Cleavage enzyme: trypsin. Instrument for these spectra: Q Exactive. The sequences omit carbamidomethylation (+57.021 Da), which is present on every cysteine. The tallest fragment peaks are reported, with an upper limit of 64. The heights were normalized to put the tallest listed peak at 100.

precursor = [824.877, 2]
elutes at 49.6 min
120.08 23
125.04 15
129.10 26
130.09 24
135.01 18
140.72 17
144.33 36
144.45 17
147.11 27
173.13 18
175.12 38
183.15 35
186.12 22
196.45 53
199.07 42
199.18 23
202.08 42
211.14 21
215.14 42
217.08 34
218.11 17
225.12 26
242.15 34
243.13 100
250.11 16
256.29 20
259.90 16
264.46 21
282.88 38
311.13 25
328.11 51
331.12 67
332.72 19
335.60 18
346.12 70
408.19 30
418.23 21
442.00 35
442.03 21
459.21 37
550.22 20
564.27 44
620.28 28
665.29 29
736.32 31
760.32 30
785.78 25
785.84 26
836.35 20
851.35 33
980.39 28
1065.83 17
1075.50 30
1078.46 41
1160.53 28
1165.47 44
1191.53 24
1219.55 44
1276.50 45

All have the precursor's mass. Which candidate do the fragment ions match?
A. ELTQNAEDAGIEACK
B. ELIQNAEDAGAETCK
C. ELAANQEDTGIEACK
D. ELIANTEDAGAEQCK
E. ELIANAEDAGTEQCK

Candidate B: ELIQNAEDAGAETCK. Number of matched b and y ions: 2 for A, 8 for B, 2 for C, 2 for D and 3 for E.

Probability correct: 0.99
Identified fragments: 129.10: y1-18 | 130.09: y1-17 | 147.11: y1 | 215.14: a2 | 225.12: b2-18 | 243.13: b2 | 408.19: y3 | 665.29: y6 | 736.32: y7 | 851.35: y8 | 980.39: y9 | 1165.47: y11 | 1276.50: y12-17